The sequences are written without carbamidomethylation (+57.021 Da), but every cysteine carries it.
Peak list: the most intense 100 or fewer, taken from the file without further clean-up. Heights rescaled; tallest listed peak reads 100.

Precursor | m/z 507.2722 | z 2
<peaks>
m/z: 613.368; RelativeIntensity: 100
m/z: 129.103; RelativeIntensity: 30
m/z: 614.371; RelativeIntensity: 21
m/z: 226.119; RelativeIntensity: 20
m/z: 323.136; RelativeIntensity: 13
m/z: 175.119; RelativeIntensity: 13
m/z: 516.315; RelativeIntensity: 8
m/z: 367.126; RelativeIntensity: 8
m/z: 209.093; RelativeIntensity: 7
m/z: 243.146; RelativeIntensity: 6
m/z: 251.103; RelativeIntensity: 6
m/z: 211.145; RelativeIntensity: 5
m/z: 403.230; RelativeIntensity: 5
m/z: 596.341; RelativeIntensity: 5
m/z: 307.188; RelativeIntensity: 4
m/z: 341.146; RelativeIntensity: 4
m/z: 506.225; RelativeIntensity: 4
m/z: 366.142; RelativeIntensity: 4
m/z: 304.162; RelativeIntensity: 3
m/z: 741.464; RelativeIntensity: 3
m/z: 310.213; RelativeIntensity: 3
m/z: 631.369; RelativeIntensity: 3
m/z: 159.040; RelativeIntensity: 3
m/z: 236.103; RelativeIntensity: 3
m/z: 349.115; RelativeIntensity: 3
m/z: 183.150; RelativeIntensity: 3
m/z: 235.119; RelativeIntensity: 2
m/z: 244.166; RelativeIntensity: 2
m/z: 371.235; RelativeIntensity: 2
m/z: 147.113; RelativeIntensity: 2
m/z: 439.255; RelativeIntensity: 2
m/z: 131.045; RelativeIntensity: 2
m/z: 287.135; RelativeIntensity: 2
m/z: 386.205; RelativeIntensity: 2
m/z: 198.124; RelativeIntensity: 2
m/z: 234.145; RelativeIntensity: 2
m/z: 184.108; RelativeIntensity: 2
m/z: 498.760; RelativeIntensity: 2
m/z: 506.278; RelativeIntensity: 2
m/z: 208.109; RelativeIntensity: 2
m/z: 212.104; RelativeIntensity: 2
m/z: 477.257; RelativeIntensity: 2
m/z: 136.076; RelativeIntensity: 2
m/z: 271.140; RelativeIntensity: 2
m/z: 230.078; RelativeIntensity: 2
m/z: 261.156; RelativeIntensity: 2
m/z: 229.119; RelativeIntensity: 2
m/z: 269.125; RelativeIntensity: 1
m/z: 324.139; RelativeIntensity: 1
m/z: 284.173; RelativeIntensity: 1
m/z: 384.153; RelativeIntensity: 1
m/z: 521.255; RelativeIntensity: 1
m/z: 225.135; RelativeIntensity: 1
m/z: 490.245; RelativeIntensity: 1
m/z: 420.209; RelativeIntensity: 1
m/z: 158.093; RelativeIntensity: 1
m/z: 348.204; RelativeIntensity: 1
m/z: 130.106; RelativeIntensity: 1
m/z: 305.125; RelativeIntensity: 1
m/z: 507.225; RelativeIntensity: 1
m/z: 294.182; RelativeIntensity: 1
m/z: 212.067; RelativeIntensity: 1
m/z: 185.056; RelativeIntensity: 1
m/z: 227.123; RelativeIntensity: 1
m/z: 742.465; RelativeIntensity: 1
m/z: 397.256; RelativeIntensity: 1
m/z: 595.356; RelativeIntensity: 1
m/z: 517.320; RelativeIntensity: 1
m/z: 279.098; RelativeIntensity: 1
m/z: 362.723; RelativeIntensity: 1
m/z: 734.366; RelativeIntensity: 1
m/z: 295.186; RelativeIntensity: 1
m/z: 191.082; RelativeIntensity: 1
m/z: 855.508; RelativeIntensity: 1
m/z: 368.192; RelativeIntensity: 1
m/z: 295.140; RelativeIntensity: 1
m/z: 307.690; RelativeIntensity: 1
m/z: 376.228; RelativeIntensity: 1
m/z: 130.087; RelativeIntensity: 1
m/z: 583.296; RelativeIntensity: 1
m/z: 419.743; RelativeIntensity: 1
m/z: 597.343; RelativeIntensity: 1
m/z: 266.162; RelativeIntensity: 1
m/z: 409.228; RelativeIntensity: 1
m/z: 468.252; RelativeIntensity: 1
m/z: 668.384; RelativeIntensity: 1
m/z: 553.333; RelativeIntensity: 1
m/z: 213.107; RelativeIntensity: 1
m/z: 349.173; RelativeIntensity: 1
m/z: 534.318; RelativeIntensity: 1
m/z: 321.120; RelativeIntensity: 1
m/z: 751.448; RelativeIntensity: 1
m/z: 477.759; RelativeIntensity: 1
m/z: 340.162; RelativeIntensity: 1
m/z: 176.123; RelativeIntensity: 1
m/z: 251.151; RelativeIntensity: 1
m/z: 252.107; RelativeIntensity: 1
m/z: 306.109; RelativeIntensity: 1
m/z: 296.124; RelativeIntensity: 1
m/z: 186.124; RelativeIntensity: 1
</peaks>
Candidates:
* (carb)-DNKPLVER: 99%
PTMs: carbamylation on the N-terminus | Formula: C42H72N14O15 | Monoisotopic mass: 1012.5302 Da | Precursor error: -0.3 ppm | Share of listed intensity explained: 55% | From protein: Signal recognition particle subunit SRP68 (SRP68, Q9UHB9) | Residues: 550-557 | Taxon: Homo sapiens | Observed mass: 1012.530 Da | Residues the ladder does not order: none
Fragment matches: 175.119 y1, 304.162 y2, 403.230 y3, 516.315 y4, 613.368 y5, 307.188 y5++, 741.464 y6, 371.235 y6++, 855.508 y7, 159.040 b1, 158.093 y1-NH3, 287.135 y2-NH3, 386.205 y3-NH3, 595.356 y5-H2O, 596.341 y5-NH3, 362.723 y6-NH3++, 419.743 y7-NH3++, 384.153 b3-NH3, 131.045 a1, 498.760 p-NH3++, 183.150 int(PL-CO), 211.145 int(PL), 229.119 int(VE), 243.146 int(NK), 310.213 int(PLV), 439.255 int(PLVE), 176.123 y1 iso1, 307.690 y5++ iso1, 517.320 y4 iso1, 597.343 y5-NH3 iso1, 614.371 y5 iso1, 742.465 y6 iso1

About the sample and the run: Sample: Homo sapiens. The protease here was trypsin. Fragmentation was carried out by HCD.